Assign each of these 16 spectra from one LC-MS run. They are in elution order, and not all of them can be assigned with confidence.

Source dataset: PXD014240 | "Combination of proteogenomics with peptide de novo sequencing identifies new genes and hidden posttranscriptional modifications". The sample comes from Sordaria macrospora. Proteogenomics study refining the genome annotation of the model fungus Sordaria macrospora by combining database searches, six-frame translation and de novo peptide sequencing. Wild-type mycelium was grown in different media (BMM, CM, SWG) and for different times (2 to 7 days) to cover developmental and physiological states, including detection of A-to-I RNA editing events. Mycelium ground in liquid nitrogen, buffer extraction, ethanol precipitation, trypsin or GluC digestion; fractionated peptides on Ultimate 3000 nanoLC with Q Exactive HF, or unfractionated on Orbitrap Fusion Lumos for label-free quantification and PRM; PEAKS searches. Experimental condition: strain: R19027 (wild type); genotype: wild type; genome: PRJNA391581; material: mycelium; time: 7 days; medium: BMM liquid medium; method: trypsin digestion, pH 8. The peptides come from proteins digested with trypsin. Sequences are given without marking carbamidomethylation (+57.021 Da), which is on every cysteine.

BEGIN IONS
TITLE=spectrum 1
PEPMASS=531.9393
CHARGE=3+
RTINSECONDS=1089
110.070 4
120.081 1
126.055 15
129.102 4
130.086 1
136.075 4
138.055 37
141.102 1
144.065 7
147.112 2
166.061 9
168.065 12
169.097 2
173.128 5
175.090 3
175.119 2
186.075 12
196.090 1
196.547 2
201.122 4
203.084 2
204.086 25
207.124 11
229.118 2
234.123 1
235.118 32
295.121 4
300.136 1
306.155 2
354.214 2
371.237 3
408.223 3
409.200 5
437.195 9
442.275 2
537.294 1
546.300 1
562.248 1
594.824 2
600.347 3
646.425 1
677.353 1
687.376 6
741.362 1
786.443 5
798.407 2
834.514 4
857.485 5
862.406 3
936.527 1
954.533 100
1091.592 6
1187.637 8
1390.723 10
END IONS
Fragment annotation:
110.070: Imm-H
138.055: HexNAc fragment oxonium
141.102: int. AP-28
144.065: HexNAc fragment oxonium
168.065: HexNAc-2H2O oxonium
169.097: int. AP
175.090: a2
175.119: y1
186.075: HexNAc-H2O oxonium
203.084: b2
204.086: HexNAc oxonium
207.124: int. PH-28
235.118: int. PH
300.136: b3
306.155: int. APH
354.214: y3-17
371.237: y3
409.200: a4
437.195: b4
442.275: y4
537.294: y11-18(2+)
546.300: y11(2+)
594.824: y12(2+)
600.347: y6
687.376: y7
786.443: y8
857.485: y9
936.527: y10-18
954.533: y10
1091.592: y11
1390.723: Y0
Best hit: MAPHPAVSSAAPVR with O-linked sugar of composition HexNAc1 (+203.079 Da); the site is not settled
Est. probability: 90%
Alternative assignments: nothing close

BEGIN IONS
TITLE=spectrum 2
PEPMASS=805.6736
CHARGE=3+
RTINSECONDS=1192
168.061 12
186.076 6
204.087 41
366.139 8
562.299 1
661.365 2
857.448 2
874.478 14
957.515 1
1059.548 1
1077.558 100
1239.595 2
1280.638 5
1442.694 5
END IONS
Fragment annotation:
186.076: HexNAc-H2O oxonium
204.087: HexNAc oxonium
366.139: HexHexNAc oxonium
562.299: y4
661.365: y5
874.478: Y0
1077.558: Y1
1280.638: Y2
1442.694: Y3
Best hit: VN(+1540.53)VTQWK
Est. probability: 90%
Alternative assignments: nothing close
Explained intensity: 91%
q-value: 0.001
Protein's organism: Sordaria macrospora

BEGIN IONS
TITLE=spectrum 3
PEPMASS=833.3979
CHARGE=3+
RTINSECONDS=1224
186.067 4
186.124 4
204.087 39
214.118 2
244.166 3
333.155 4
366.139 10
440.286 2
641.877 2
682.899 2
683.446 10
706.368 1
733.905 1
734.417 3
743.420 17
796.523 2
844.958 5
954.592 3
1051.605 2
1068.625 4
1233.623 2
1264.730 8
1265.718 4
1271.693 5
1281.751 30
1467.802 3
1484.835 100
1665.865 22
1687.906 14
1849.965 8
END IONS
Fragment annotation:
186.124: a2
204.087: HexNAc oxonium
214.118: b2
244.166: y2
366.139: HexHexNAc oxonium
440.286: y8-18(2+)
683.446: y6
796.523: y7
954.592: y9
1051.605: y10-17
1068.625: y10
1281.751: Y0
1484.835: Y1
1687.906: Y2
1849.965: Y3
Best hit: NVN(+1216.42)GTLPLTKPK
Est. probability: 90%
Alternative assignments: nothing close
Explained intensity: 74%
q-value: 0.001
Protein's organism: Sordaria macrospora

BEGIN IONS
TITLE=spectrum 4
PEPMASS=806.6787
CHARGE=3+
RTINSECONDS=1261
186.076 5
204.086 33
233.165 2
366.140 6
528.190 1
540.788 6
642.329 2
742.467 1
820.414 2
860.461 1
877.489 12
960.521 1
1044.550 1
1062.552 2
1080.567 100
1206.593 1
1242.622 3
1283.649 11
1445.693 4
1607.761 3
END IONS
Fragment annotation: -
Best hit: unidentified

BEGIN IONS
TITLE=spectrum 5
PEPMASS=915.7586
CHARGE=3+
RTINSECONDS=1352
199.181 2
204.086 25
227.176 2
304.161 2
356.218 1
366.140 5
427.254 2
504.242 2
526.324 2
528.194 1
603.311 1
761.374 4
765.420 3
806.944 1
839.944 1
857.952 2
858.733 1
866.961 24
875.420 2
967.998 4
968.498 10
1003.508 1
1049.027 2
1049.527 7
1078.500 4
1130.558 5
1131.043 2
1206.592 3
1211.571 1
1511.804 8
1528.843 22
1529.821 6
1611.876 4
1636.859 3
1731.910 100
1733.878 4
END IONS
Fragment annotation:
199.181: a2
204.086: HexNAc oxonium
227.176: b2
304.161: y2
356.218: b3
366.140: HexHexNAc oxonium
427.254: b4
504.242: y4
526.324: b5
528.194: Hex2HexNAc oxonium
603.311: y5
761.374: y7
875.420: y8
967.998: Y2(2+)
1003.508: y9
1049.027: Y3(2+)
1528.843: Y0
1731.910: Y1
Best hit: LLEAVKN(+1216.42)GTVAEER
Est. probability: 90%
Alternative assignments: nothing close
Explained intensity: 67%
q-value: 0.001
Protein's organism: Sordaria macrospora

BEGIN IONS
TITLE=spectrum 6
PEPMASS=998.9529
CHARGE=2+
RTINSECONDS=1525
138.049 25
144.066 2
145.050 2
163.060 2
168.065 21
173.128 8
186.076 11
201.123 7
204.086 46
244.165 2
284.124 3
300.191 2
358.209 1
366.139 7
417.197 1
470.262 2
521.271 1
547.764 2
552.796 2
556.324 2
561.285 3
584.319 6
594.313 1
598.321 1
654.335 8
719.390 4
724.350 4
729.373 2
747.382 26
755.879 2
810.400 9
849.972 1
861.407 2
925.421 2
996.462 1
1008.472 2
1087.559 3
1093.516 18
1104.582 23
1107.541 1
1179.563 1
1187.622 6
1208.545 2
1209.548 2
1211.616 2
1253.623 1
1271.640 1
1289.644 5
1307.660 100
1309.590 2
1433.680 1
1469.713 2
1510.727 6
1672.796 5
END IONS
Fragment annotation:
144.066: HexNAc fragment oxonium
168.065: HexNAc-2H2O oxonium
173.128: a2
186.076: HexNAc-H2O oxonium
201.123: b2
204.086: HexNAc oxonium
300.191: b3
358.209: y3
366.139: HexHexNAc oxonium
521.271: y4
552.796: Y0(2+)
556.324: a5
584.319: b5
654.335: Y1(2+)
719.390: a6
729.373: b6-18
747.382: b6
755.879: Y2(2+)
1104.582: Y0
1307.660: Y1
1672.796: Y3
Best hit: SIVFHYPN(+892.32)K
Est. probability: 90%
Alternative assignments: nothing close
Explained intensity: 70%
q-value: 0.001
Protein's organism: Sordaria macrospora

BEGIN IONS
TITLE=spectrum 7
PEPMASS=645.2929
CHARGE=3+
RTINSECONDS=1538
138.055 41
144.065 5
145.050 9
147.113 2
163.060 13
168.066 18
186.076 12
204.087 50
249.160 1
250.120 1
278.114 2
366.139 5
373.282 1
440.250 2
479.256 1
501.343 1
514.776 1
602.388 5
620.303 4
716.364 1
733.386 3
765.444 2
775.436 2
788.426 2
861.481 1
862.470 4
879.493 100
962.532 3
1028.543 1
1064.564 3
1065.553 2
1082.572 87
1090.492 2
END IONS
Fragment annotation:
138.055: HexNAc fragment oxonium
144.065: HexNAc fragment oxonium
147.113: y1
168.066: HexNAc-2H2O oxonium
186.076: HexNAc-H2O oxonium
204.087: HexNAc oxonium
250.120: a2
278.114: b2
366.139: HexHexNAc oxonium
373.282: y3
440.250: Y0(2+)
501.343: y4
602.388: y5
620.303: b5
716.364: b6-17
733.386: b6
765.444: y6
879.493: Y0
1082.572: Y1
Best hit: N(+1054.37)YTQLLK
Est. probability: 90%
Alternative assignments: nothing close
Explained intensity: 88%
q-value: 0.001
Protein's organism: Sordaria macrospora

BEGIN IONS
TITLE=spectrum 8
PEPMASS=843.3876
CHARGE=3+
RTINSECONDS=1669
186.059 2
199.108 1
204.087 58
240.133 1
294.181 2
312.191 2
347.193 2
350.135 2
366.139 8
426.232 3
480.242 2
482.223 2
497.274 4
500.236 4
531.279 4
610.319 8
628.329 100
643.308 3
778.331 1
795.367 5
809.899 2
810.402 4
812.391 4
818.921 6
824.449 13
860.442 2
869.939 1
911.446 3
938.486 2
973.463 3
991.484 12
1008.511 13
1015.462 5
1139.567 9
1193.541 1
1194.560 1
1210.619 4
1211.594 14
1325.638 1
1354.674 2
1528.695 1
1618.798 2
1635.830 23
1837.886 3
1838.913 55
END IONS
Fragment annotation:
199.108: b2
204.087: HexNAc oxonium
294.181: b3-18
312.191: b3
347.193: y3
366.139: HexHexNAc oxonium
426.232: b4
480.242: b5-17
482.223: int. PPSAE
497.274: b5
531.279: y5
610.319: y6-18
628.329: y6
795.367: b8-17
812.391: b8
824.449: y8
938.486: y9
991.484: b10-17
1008.511: b10
1139.567: y11
1210.619: y12
1635.830: Y0
1838.913: Y1
Best hit: TPLN(+892.32)ASNNPVPPSAEK
Est. probability: 90%
Alternative assignments: nothing close
Explained intensity: 84%
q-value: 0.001
Protein's organism: Sordaria macrospora

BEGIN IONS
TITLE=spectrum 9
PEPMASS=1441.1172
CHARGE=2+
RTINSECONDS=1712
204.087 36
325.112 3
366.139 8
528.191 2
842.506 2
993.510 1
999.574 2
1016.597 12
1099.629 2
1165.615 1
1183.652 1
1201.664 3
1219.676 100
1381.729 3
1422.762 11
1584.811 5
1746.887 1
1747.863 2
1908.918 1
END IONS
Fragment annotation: -
Best hit: unidentified

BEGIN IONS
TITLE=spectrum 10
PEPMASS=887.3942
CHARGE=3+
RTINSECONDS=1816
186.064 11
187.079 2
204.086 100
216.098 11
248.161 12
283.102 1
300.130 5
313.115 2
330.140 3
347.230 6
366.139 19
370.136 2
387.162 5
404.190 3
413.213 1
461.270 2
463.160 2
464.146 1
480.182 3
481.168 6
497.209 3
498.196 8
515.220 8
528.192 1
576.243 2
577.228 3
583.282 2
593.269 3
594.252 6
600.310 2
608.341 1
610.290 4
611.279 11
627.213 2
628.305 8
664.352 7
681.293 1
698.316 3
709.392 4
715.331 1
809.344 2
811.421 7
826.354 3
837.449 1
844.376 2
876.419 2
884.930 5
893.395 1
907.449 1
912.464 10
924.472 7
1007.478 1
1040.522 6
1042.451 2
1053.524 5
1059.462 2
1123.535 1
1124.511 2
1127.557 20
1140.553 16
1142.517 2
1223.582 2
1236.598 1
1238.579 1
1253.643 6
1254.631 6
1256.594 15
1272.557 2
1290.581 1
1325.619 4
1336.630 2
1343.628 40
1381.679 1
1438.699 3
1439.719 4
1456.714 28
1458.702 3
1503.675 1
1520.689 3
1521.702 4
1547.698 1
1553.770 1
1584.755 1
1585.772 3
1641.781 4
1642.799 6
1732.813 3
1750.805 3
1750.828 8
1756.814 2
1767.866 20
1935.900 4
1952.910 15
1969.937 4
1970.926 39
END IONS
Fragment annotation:
204.086: HexNAc oxonium
216.098: b2
248.161: y2
300.130: int. NGQ
313.115: b3-17
330.140: b3
347.230: y3
366.139: HexHexNAc oxonium
370.136: b4-17
387.162: b4
413.213: int. NGQL
461.270: y4
497.209: b5-18
498.196: b5-17
515.220: b5
528.192: Hex2HexNAc oxonium
600.310: a6
608.341: y5
610.290: b6-18
611.279: b6-17
628.305: b6
698.316: b7-17
709.392: y6
715.331: b7
826.354: b8-18
837.449: y7
844.376: b8
907.449: y8-17
924.472: y8
1042.451: b10-17
1053.524: y9
1059.462: b10
1123.535: y10-17
1140.553: y10
1142.517: b11-18
1236.598: y11-17
1253.643: y11
1290.581: b12-17
1381.679: y12
1438.699: y13
1503.675: b14-17
1520.689: b14
1521.702: b14 M+1
1767.866: Y0
1970.926: Y1
Best hit: TNNGQLSESQTFN(+892.32)VTK
Est. probability: 90%
Alternative assignments: nothing close
Explained intensity: 56%
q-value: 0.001
Protein's organism: Sordaria macrospora

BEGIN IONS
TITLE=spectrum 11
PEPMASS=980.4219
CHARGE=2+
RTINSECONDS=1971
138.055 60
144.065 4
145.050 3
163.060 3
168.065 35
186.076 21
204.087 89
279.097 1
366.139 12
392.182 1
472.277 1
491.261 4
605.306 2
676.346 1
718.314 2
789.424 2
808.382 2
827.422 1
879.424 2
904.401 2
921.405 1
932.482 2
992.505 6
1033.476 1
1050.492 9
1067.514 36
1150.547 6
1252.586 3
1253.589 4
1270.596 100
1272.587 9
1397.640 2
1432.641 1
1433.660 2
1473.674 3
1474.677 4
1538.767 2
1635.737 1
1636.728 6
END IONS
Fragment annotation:
138.055: HexNAc fragment oxonium
144.065: HexNAc fragment oxonium
168.065: HexNAc-2H2O oxonium
186.076: HexNAc-H2O oxonium
204.087: HexNAc oxonium
279.097: b2
366.139: HexHexNAc oxonium
392.182: b3
491.261: y4
605.306: y5
676.346: y6
789.424: y7
921.405: b8
1067.514: Y0
1270.596: Y1
1473.674: Y2
1474.677: Y2 M+1
1635.737: Y3
Best hit: YDIAN(+892.32)GTWK
Est. probability: 90%
Alternative assignments: nothing close
Explained intensity: 84%
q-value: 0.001
Protein's organism: Sordaria macrospora

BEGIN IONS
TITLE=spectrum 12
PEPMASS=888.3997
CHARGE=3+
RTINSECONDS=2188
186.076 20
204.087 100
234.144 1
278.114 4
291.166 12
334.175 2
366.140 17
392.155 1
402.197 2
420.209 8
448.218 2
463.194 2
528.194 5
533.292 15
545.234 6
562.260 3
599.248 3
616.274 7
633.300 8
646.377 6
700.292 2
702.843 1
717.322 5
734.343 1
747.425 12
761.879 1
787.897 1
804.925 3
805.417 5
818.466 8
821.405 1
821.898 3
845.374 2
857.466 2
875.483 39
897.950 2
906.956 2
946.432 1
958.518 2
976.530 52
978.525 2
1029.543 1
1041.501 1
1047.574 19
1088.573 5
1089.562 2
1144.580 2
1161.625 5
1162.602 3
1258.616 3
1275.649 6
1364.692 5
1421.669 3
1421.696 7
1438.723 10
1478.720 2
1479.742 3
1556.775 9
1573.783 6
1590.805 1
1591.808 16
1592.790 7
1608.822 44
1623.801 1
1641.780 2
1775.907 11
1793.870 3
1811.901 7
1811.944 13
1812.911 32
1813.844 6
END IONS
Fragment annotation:
186.076: HexNAc-H2O oxonium
204.087: HexNAc oxonium
234.144: y2
278.114: int. YN
291.166: y3
334.175: b3
366.140: HexHexNAc oxonium
392.155: int. YNN
402.197: y4-18
420.209: y4
448.218: b4
463.194: int. YNNA
528.194: Hex2HexNAc oxonium
533.292: y5
545.234: b5-17
562.260: b5
616.274: b6-17
633.300: b6
646.377: y6
717.322: b7-17
734.343: b7
747.425: y7
818.466: y8
845.374: b9-17
857.466: y9-18
875.483: y9
946.432: b10-17
958.518: y10-18
976.530: y10
1047.574: y11
1144.580: y12-17
1258.616: y13-17
1275.649: y13
1421.696: y14-17
1438.723: y14
1608.822: Y0
1811.901: Y1
Best hit: AVYNN(+1054.37)ATGATILEGSK
Est. probability: 90%
Alternative assignments: nothing close
Explained intensity: 73%
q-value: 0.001
Protein's organism: Sordaria macrospora

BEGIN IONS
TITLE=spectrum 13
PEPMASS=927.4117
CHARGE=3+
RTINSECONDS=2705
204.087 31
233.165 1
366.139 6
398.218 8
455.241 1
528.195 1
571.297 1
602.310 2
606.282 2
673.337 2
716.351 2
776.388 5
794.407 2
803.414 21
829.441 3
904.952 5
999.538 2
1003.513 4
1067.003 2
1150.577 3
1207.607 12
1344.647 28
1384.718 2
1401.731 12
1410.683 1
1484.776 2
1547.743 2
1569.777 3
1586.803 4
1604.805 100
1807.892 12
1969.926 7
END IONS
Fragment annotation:
204.087: HexNAc oxonium
233.165: a2
366.139: HexHexNAc oxonium
398.218: b3
455.241: b4
528.195: Hex2HexNAc oxonium
571.297: y11(2+)
602.310: b5
716.351: b6
829.441: b7
999.538: b9
1401.731: Y0
1604.805: Y1
1807.892: Y2
Best hit: FIHGFNLGLGGN(+1378.48)R
Est. probability: 90%
Alternative assignments: nothing close
Explained intensity: 63%
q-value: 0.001
Protein's organism: Sordaria macrospora

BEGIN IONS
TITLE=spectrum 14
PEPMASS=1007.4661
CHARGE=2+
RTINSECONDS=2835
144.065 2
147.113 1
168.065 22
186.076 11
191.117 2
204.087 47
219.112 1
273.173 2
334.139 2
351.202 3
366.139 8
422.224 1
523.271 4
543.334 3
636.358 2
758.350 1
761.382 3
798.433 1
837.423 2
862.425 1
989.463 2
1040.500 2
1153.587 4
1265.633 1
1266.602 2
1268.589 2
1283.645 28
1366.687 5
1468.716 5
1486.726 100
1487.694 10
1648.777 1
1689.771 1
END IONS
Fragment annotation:
144.065: HexNAc fragment oxonium
147.113: y1
168.065: HexNAc-2H2O oxonium
186.076: HexNAc-H2O oxonium
191.117: a2
204.087: HexNAc oxonium
219.112: b2
334.139: b3
366.139: HexHexNAc oxonium
422.224: y4
523.271: y5
636.358: y6
761.382: b7
837.423: y8
862.425: b8
1283.645: Y0
1486.726: Y1
Best hit: AFDISN(+730.26)LTSSTK
Est. probability: 90%
Alternative assignments: nothing close
Explained intensity: 84%
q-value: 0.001
Protein's organism: Sordaria macrospora

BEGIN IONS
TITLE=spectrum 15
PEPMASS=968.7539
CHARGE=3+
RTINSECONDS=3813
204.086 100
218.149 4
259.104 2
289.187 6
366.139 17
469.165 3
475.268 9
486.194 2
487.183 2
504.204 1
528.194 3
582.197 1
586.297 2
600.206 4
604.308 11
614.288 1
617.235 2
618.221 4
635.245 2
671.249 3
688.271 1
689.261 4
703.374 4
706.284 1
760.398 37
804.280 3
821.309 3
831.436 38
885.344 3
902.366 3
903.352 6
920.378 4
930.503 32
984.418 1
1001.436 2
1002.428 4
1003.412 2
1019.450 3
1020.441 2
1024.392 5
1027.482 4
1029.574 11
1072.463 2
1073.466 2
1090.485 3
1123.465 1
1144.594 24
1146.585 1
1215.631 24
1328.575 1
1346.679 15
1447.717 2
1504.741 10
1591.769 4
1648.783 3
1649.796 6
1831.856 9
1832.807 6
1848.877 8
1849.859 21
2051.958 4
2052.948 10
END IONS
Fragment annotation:
204.086: HexNAc oxonium
218.149: y2
259.104: b3
289.187: y3
366.139: HexHexNAc oxonium
475.268: y4
486.194: b6-18
487.183: b6-17
504.204: b6
528.194: Hex2HexNAc oxonium
586.297: y5-18
604.308: y5
617.235: b7-18
618.221: b7-17
635.245: b7
688.271: b8-18
689.261: b8-17
703.374: y6
706.284: b8
760.398: y7
804.280: b9-17
821.309: b9
831.436: y8
902.366: b10-18
903.352: b10-17
920.378: b10
930.503: y9
1001.436: b11-18
1002.428: b11-17
1019.450: b11
1029.574: y10
1072.463: b12-18
1073.466: b12-17
1090.485: b12
1144.594: y11
1215.631: y12
1346.679: y13
1447.717: y14
1504.741: y15
1591.769: y16
1648.783: y17
1649.796: y17 M+1
1849.859: Y0
2052.948: Y1
Best hit: SN(+1054.37)GSGTMADVVAGVEWAAK
Est. probability: 90%
Alternative assignments: nothing close
Explained intensity: 88%
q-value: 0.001
Protein's organism: Sordaria macrospora

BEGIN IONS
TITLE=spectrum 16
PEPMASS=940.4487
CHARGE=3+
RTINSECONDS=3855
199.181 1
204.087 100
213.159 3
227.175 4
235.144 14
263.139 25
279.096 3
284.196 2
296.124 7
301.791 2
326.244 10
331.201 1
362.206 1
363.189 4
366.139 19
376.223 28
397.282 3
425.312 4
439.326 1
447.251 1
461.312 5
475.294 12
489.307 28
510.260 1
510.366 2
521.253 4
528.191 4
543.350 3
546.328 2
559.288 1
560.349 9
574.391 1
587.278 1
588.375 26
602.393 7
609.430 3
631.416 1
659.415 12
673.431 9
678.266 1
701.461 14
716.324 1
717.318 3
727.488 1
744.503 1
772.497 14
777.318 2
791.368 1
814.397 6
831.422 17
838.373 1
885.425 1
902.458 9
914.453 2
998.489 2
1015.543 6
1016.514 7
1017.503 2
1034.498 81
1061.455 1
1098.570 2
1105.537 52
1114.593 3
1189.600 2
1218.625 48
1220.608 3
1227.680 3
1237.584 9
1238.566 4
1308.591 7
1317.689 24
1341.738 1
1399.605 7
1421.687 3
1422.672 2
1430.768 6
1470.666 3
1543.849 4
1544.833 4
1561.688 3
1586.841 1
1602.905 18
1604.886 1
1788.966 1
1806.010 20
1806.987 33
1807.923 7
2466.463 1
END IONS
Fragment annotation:
199.181: int. IL-28
204.087: HexNAc oxonium
213.159: int. VI
227.175: int. IL
235.144: a2
263.139: b2
284.196: int. VLA
326.244: int. VIL
363.189: y3
366.139: HexHexNAc oxonium
376.223: b3
397.282: int. LVLA
425.312: int. VILV
439.326: int. ILVL
461.312: a4
489.307: b4
521.253: y5
528.191: Hex2HexNAc oxonium
588.375: b5
701.461: b6
744.503: a7
772.497: b7
814.397: y8-17
831.422: y8
885.425: y9-17
902.458: y9
1015.543: y10
1227.680: y12
1602.905: Y0
1806.010: Y1
Best hit: YVILVLAPVN(+1216.42)GTSEK
Est. probability: 90%
Alternative assignments: nothing close
Explained intensity: 49%
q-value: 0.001
Protein's organism: Sordaria macrospora